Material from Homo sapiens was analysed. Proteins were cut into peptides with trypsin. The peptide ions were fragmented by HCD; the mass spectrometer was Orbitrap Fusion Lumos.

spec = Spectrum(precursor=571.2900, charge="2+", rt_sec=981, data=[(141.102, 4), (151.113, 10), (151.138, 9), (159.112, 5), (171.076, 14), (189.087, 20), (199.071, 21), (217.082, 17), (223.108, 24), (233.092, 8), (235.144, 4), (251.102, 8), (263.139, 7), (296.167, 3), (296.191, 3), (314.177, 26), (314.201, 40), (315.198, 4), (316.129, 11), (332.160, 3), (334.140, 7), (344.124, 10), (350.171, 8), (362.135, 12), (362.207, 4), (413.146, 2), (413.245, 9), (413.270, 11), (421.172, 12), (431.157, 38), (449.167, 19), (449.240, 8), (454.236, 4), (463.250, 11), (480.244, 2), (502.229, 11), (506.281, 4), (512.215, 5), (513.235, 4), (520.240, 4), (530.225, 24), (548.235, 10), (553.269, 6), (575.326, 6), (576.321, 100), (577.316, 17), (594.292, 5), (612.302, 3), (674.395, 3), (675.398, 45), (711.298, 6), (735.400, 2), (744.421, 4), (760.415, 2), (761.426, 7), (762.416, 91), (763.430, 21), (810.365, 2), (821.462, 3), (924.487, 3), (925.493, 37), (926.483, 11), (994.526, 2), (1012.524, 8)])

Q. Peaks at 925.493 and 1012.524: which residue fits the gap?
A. The match is serine (S): gap 87.031, residue mass 87.032.

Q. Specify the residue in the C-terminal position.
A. It is lysine (K).

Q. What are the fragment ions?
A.
- y1 +K[Label:2H(4)], 151.138
- y2 +Y, 314.201
- y3 +V, 413.270
- y5 +VY, 675.398
- y7 +YS, 925.493
- y7++, 463.250
- y8 +S, 1012.524
- b2 +ES, 217.082
- y2-H2O, 296.191
- y6-H2O, 744.421
- y8-H2O, 994.526
- b2-H2O, 199.071
- b3-H2O, 362.135
- b4-H2O, 449.167
- b5-H2O, 548.235
- b6-H2O, 711.298
- b7-H2O, 810.365
- a2, 189.087
- int(YSV-H2O), 332.160
- int(YSV), 350.171
- int(VYV), 362.207
- int(SVYV), 449.240
- int(YSVY), 513.235

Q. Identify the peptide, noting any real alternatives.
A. ESYSVYVYK[Label:2H(4)]
Estimated confidence: very strong